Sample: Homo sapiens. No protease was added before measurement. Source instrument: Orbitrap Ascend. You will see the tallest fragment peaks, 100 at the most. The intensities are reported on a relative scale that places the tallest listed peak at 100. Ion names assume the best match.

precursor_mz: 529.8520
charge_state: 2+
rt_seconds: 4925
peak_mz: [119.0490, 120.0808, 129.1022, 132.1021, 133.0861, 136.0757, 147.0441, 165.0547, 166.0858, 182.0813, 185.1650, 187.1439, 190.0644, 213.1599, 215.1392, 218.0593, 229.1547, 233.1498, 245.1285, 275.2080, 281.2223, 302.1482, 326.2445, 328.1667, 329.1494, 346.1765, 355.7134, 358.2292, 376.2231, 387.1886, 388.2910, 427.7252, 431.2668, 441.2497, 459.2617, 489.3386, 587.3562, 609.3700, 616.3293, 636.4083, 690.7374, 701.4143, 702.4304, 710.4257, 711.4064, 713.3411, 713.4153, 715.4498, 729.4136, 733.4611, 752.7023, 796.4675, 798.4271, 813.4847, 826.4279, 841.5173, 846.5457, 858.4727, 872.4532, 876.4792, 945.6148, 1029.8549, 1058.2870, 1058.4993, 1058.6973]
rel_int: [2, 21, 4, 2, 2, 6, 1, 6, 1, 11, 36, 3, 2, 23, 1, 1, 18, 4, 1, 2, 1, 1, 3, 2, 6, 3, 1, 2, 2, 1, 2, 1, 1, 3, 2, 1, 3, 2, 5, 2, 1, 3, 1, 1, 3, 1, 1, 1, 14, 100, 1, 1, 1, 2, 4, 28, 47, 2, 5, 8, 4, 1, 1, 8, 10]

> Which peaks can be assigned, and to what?
275.2080 -> y2 +KK; 388.2910 -> y3 +I; 489.3386 -> y4 +T; 636.4083 -> y5 +F; 733.4611 -> y6 +P; 846.5457 -> y7 +I; 945.6148 -> y8 +V; 213.1599 -> b2 +LV; 326.2445 -> b3 +I; 129.1022 -> y1-H2O; 715.4498 -> y6-H2O; 358.2292 -> y6-H2O++; 185.1650 -> a2; 1058.6973 -> p; 187.1439 -> int TI-CO; 215.1392 -> int TI; 245.1285 -> int PF; 328.1667 -> int PFT-H2O; 346.1765 -> int PFT; 459.2617 -> int IPFT; 587.3562 -> int PFTIK; 120.0808 -> immonium F

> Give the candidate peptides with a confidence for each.
LVIPFTIKK
Match confidence: 99%

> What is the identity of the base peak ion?
The signal at m/z 733.4611 is annotated y6: the last 6 residues (PFTIKK), charge 1+.

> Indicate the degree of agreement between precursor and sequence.
That is an error of -0.5 ppm, since the calculated m/z is 529.8523.

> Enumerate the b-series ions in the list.
b2 and b3.

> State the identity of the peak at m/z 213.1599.
For m/z 213.1599, the assignment is b2: the first 2 residues (LV), charge 1+.